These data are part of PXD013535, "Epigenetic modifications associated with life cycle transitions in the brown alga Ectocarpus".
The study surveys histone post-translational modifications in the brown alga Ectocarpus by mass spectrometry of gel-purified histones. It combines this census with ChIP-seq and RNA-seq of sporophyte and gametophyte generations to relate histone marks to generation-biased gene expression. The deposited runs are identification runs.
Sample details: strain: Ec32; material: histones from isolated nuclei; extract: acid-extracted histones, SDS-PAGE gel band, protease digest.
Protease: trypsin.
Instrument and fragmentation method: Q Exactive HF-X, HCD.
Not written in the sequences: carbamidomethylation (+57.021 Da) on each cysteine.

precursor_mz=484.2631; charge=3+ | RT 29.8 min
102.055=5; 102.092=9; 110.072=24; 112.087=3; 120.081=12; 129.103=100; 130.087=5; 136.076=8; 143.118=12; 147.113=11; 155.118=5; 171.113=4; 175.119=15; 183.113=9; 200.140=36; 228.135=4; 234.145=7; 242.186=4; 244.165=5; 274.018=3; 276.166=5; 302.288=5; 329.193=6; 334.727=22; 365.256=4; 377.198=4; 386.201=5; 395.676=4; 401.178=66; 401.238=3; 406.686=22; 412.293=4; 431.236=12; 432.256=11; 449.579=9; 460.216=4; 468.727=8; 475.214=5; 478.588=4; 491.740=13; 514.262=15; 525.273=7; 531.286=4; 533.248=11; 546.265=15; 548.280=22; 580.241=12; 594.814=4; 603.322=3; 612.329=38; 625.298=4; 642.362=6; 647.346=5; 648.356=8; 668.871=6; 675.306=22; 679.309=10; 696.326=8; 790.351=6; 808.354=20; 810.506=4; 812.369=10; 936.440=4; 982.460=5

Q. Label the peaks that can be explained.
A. y1 +R at 175.119 | y4 +AAN at 431.236 | y5 +D at 546.265 | y6 +E at 675.306 | y7 +H at 812.369 | y7(2+) at 406.686 | y9(2+) +GI at 491.740 | y10(2+) +L at 548.280 | y11(2+) +K at 612.329 | y12(2+) +L at 668.871 | b2 +NL at 228.135 | y11-H2O(2+) at 603.322 | a2 at 200.140 | p-NH3(3+) at 478.588 | LKLG internal at 412.293 | imm. E at 102.055 | imm. H at 110.072 | imm. R-NH3 at 112.087

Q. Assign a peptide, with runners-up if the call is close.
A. NLKLGIHEDAANR (prob. 0.99)